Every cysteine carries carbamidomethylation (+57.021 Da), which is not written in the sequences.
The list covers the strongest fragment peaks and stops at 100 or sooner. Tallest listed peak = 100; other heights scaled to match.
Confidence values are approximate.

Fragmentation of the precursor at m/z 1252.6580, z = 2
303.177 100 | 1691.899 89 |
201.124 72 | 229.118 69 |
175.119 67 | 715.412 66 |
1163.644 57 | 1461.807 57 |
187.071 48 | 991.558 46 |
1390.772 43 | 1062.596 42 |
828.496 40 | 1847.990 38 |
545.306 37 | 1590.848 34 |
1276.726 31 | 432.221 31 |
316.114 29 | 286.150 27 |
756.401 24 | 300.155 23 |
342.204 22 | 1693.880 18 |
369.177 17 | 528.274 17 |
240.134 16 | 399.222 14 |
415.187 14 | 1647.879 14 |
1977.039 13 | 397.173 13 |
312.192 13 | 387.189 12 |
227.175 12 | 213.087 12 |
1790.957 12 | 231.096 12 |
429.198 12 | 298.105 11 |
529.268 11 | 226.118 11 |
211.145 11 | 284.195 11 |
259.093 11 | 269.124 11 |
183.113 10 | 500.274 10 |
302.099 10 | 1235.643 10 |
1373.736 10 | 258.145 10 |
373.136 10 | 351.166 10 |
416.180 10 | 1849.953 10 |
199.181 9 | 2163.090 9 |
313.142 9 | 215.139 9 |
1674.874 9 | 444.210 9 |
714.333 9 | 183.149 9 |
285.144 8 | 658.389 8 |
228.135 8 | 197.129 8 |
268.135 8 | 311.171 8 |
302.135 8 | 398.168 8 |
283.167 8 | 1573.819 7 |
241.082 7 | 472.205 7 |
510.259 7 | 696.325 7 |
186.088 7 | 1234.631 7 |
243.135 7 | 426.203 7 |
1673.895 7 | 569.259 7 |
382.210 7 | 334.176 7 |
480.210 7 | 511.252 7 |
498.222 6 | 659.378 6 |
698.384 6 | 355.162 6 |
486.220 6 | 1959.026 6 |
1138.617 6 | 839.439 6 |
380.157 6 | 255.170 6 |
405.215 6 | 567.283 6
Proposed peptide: DLLGEEGVTEANLTAYLGIIEQR
Probability: 0.99
Competing matches: none in contention
Modified residues: none; Molecular formula: C109H178N28O39; Matched intensity: 78%; Backbone bonds with an ion: 21 of 22; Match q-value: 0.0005; Taxon: Chlamydomonas reinhardtii; Observed mass: 2503.301 Da; Order not shown by the fragments: D1-L2
Fragment ions: y1 = 175.119; y2 = 303.177; y3 = 432.221; y4 = 545.306; y5 = 658.389; y6 = 715.412; y7 = 828.496; y8 = 991.558; y9 = 1062.596; y10 = 1163.644; y11 = 1276.726; y12 = 1390.772; y13 = 1461.807; y14 = 1590.848; y15 = 1691.899; y16 = 1790.957; y17 = 1847.990; y18 = 1977.039; y20 = 2163.090; b2 = 229.118; b3 = 342.204; b4 = 399.222; b7 = 714.333; y2-NH3 = 286.150; y6-NH3 = 698.384; y12-NH3 = 1373.736; y14-NH3 = 1573.819; y15-H2O = 1673.895; y15-NH3 = 1674.874; y18-H2O = 1959.026; b5-H2O = 510.259; b7-H2O = 696.325; a2 = 201.124; int. AN = 186.088; int. GE = 187.071; int. LT-H2O = 197.129; int. LL-CO = 199.181; int. TE-H2O = 213.087; int. LT = 215.139; int. LL = 227.175; int. NL = 228.135; int. TE = 231.096; int. GVT-H2O = 240.134; int. EE-H2O = 241.082; int. IE = 243.135; int. GVT = 258.145; int. EE = 259.093; int. LLG = 284.195; int. GEE-H2O = 298.105; int. LGE = 300.155; int. TEA = 302.135; int. GEE = 316.114; int. YLG = 334.176; int. GEEG = 373.136; int. EGVT = 387.189; int. AYLG = 405.215; int. TEAN = 416.180; int. LGEE = 429.198

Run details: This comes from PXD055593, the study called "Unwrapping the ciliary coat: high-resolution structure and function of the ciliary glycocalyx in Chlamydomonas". Sample species: Chlamydomonas reinhardtii. Sample details: strain: M32; genotype: wild type; material: isolated cilia. Enzyme: trypsin. Precursors were fragmented using HCD; instrument: Q Exactive HF.